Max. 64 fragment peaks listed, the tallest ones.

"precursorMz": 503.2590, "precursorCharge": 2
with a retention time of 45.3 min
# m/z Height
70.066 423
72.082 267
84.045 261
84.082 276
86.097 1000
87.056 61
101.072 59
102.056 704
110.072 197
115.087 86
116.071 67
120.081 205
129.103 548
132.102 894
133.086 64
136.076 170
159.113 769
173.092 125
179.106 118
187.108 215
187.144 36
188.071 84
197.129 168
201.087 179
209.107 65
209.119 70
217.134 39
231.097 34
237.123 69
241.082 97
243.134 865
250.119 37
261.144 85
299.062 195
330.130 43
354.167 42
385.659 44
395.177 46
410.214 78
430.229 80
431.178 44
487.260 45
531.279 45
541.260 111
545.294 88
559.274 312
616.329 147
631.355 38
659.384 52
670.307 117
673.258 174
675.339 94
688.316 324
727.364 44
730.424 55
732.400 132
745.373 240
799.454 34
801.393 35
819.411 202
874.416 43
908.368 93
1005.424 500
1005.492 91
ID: SVKTEAEEL, probability 98%
Mods: none
Elemental formula: C42H72N10O18
Bond coverage: 5 of 8
Taxon: Homo sapiens
Residues whose order the peaks leave open: S1-V2, K3-E5
Annotation: y1 +L 132.10; y2 +E 261.14; y7 819.41; y7^2+ 410.21; b2 +SV 187.11; b5 +KTE 545.29; b6 +A 616.33; b7 +E 745.37; b8 +E 874.42; y2-H2O 243.13; y7-H2O 801.39; b7-H2O 727.36; a2 159.11; int(EA-CO) 173.09; int(EA) 201.09; int(TE) 231.10; int(EAE) 330.13; int(KTEA) 430.23; int(TEAE) 431.18; immonium V 72.08; immonium E-H2O 84.05; immonium K-NH3 84.08; immonium L/I 86.10; immonium E 102.06

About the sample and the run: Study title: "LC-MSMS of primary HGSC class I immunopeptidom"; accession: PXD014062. The sample originates from Homo sapiens. Recorded for this sample: material: ovarian tumor tissue; clinical group: high-grade serous ovarian carcinoma; extract: MHC class I immunoprecipitated peptides (W6/32). The peptides were analyzed without enzymatic digestion. The experiment used Q Exactive HF as its mass spectrometer.